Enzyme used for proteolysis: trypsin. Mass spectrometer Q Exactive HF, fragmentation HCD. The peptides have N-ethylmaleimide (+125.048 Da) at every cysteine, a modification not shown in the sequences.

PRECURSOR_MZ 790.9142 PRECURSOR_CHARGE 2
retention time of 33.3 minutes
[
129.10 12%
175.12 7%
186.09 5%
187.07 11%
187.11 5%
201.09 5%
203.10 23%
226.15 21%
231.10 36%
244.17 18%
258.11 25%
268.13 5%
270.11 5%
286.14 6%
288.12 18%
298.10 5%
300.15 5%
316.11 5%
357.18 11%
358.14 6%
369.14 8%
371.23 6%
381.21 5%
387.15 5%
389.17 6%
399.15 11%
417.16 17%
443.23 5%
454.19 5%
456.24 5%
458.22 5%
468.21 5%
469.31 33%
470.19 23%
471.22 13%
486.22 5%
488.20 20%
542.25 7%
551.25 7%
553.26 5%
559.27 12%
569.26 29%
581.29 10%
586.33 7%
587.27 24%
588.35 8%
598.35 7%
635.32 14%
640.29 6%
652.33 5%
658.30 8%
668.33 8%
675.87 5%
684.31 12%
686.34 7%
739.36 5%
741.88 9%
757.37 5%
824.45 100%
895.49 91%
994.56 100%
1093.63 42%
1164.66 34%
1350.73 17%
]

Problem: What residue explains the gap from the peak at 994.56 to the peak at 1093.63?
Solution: Between the peaks lies a gap of 99.07, matching valine (V), for which the residue mass is 99.07.

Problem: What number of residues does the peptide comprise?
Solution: It has 15 residues.

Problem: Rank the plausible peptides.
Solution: TEGEAVVAPEEPKPK
Confidence: 0.99

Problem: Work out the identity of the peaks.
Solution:
| m/z | ion |
|---|---|
| 244.17 | y2 |
| 469.31 | y4 |
| 598.35 | y5 |
| 824.45 | y7 |
| 895.49 | y8 |
| 994.56 | y9 |
| 1093.63 | y10 |
| 1164.66 | y11 |
| 1350.73 | y13 |
| 675.87 | y13^2 |
| 231.10 | b2 |
| 288.12 | b3 |
| 417.16 | b4 |
| 488.20 | b5 |
| 587.27 | b6 |
| 686.34 | b7 |
| 757.37 | b8 |
| 129.10 | y1-H2O |
| 226.15 | y2-H2O |
| 270.11 | b3-H2O |
| 399.15 | b4-H2O |
| 470.19 | b5-H2O |
| 569.26 | b6-H2O |
| 668.33 | b7-H2O |
| 739.36 | b8-H2O |
| 203.10 | a2 |
| 389.17 | a4 |
| 559.27 | a6 |
| 187.07 | int. EG |
| 201.09 | int. EA |
| 258.11 | int. GEA |
| 298.10 | int. EGE-H2O |
| 300.15 | int. EAV |
| 316.11 | int. EGE |
| 357.18 | int. GEAV |
| 387.15 | int. EGEA |
| 581.29 | int. PEEPK |